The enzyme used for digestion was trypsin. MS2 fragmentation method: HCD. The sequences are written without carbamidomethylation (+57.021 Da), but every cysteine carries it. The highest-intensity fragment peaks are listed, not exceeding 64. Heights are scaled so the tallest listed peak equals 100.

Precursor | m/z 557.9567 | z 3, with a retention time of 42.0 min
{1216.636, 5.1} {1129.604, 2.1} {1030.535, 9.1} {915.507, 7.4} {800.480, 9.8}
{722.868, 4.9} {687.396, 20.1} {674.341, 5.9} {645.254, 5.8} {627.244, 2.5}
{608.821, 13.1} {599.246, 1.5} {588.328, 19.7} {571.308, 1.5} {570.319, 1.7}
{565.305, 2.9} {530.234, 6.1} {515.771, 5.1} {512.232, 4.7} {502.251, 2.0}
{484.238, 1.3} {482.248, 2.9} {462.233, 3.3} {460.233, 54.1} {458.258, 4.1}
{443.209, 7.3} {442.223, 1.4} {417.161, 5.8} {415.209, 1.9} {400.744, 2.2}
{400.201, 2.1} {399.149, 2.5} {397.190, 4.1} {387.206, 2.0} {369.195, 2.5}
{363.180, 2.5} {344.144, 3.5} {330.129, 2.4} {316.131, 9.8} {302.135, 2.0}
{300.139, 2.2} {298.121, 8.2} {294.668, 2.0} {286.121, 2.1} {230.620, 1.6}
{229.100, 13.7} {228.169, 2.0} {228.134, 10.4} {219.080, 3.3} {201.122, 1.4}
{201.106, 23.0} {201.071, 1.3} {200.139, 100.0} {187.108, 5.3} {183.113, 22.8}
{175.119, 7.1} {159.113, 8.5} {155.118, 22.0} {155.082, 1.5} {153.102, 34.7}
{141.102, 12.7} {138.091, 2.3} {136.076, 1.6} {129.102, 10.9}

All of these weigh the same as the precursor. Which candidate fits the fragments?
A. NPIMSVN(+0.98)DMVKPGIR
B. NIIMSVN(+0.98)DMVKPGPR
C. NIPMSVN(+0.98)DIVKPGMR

Option C. Per candidate, the matched b and y ions number 12 for A, 3 for B and 20 for C.

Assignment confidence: high, 99%
Peak annotations: 155.082: internal PG, 159.113: internal SV-CO, 175.119: y1, 187.108: internal SV, 200.139: a2, 201.071: internal MS-H2O, 201.106: internal PM-CO, 219.080: internal MS, 228.134: b2, 228.169: internal VK, 229.100: internal PM, 230.620: y4++, 286.121: internal PGM, 294.668: y5++, 298.121: internal PMS-H2O, 302.135: internal SVN(+0.98), 316.131: internal PMS, 330.129: internal VN(+0.98)D, 344.144: internal N(+0.98)DI, 363.180: y3, 400.744: y7++, 417.161: internal SVN(+0.98)D, 442.223: y4-H2O, 443.209: y4-NH3, 458.258: y8++, 460.233: y4, 482.248: y13+++, 515.771: y9++, 565.305: y10++, 588.328: y5, 608.821: y11++, 645.254: internal PMSVN(+0.98)D, 674.341: y12++, 687.396: y6, 722.868: y13++, 800.480: y7, 915.507: y8, 1030.535: y9, 1129.604: y10, 1216.636: y11